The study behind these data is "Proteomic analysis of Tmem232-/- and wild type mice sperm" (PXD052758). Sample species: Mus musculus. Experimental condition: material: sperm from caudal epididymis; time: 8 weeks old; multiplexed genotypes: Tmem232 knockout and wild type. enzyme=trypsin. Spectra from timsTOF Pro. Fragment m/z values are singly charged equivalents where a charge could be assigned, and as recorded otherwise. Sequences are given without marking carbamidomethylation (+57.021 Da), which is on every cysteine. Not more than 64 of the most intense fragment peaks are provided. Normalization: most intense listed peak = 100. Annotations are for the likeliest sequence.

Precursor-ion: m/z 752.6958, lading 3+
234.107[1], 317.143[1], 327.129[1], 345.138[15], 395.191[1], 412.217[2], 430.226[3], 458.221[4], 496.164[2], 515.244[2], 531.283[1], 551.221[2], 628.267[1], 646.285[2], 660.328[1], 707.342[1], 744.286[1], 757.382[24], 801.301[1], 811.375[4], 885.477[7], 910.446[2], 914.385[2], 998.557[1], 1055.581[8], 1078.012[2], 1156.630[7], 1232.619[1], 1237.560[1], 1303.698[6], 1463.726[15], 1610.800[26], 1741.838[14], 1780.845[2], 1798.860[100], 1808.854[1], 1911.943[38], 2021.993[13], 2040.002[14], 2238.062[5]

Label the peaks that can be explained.
317.143: a3, 327.129: b3-18, 345.138: b3, 430.226: a4, 458.221: b4, 496.164: int(GMFC), 515.244: b5, 531.283: y4, 646.285: b6, 660.328: y5, 757.382: y6, 885.477: y7, 998.557: y8, 1055.581: y9, 1078.012: y18^2, 1156.630: y10, 1303.698: y11, 1463.726: y12, 1610.800: y13, 1741.838: y14, 1780.845: y15-18, 1798.860: y15, 1911.943: y16, 2021.993: y17-18, 2040.002: y17

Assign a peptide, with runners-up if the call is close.
  TDQIGMFCFTGLKPEQVER 0.99

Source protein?
Aspartate aminotransferase, mitochondrial (Got2, P05202), residues 375 to 393.

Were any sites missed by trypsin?
None present.

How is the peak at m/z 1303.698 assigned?
The ion observed at m/z 1303.698 is y11. It represents the last 11 residues (FTGLKPEQVER), charge 1+.